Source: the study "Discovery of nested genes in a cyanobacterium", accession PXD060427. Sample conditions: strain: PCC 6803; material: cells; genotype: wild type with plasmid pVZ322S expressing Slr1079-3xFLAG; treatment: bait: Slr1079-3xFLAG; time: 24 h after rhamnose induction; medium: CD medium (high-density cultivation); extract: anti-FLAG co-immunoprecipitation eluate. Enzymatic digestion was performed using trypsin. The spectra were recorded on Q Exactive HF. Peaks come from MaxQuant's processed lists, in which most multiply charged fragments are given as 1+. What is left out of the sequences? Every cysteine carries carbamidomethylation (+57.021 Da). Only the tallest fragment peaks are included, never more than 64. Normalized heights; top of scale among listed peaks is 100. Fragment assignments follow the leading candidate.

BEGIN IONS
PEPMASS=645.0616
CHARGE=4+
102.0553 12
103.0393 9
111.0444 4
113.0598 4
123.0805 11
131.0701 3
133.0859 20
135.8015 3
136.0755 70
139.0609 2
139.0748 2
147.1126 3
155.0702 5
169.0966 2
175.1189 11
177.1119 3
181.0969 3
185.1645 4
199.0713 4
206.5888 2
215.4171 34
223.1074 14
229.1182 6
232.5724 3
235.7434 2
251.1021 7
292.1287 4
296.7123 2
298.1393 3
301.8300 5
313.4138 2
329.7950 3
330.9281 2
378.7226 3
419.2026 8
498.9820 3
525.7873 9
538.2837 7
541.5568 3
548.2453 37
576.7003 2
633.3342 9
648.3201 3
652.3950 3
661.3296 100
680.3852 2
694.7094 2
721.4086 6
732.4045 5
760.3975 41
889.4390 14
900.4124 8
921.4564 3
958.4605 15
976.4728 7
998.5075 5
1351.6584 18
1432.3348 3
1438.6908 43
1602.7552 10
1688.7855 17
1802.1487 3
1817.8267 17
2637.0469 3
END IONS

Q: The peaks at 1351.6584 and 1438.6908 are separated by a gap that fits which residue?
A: A residue mass of 87.0320, that of serine (S), matches the observed gap of 87.0324.

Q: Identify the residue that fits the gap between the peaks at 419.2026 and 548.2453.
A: The gap is 129.0427, which matches glutamate (E), residue mass 129.0426.

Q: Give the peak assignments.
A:
175.12 → y1
721.41 → y5
525.79 → y8^2
1351.66 → y11
1438.69 → y12
1688.79 → y14
1817.83 → y15
419.20 → b3
548.25 → b4
661.33 → b5
760.40 → b6
889.44 → b7
976.47 → b8
900.41 → y15-18^2
958.46 → b8-18
633.33 → a5
732.40 → a6
223.11 → internal SY-28
229.12 → internal VE
251.10 → internal SY
102.06 → imm E
136.08 → imm Y

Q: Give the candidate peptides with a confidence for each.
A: RFDELVESYSGEDLTDYNLRR
Estimated confidence: 0.99

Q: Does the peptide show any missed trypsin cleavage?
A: Uncut after R1 and R20; total 2.

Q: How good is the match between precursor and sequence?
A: Error +1.2 ppm vs. calculated m/z 645.0609.

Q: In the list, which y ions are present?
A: y1, y5, y8, y11, y12, y14 and y15.

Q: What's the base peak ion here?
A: The signal at m/z 661.3296 corresponds to b5, namely the first 5 residues (RFDEL), charge 1+.